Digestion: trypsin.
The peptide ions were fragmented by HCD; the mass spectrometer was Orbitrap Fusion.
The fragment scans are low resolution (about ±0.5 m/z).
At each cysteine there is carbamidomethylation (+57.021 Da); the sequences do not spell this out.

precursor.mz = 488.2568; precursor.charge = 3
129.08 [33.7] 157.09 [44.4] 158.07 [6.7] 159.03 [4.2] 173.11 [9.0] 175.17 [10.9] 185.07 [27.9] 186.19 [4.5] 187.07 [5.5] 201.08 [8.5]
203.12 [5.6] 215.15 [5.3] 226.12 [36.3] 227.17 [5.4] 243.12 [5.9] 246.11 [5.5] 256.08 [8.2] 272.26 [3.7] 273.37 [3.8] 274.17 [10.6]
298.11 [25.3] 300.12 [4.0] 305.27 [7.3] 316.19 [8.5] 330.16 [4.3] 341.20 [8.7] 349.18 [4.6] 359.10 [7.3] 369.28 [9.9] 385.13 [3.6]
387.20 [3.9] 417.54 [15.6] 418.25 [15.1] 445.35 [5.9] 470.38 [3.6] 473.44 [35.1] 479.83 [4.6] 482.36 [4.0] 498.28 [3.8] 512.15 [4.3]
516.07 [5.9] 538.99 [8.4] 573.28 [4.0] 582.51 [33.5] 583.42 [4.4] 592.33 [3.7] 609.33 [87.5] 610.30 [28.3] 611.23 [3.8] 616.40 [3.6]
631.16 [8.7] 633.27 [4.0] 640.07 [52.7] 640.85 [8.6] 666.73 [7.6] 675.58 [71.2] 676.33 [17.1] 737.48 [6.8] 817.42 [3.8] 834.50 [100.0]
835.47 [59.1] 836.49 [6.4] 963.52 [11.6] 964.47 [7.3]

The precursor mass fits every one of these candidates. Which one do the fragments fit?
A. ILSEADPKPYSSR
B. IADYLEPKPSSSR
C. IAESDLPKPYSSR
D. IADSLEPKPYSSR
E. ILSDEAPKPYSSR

D, which is IADSLEPKPYSSR.

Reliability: 99%
Fragment ions: 175.17 [y1], 349.18 [y3], 609.33 [y5], 305.27 [y5++], 737.48 [y6], 834.50 [y7], 417.54 [y7++], 963.52 [y8], 538.99 [y9++], 582.51 [y10++], 640.07 [y11++], 675.58 [y12++], 185.07 [b2], 300.12 [b3], 387.20 [b4], 817.42 [y7-NH3], 473.44 [y8-H2O++], 272.26 [a3], 157.09 [a2 or y1-H2O], 316.19 [y8-H2O+++ or y8-NH3+++], 369.28 [y6++ or b4-H2O], 610.30 [y5 iso1], 835.47 [y7 iso1], 964.47 [y8 iso1]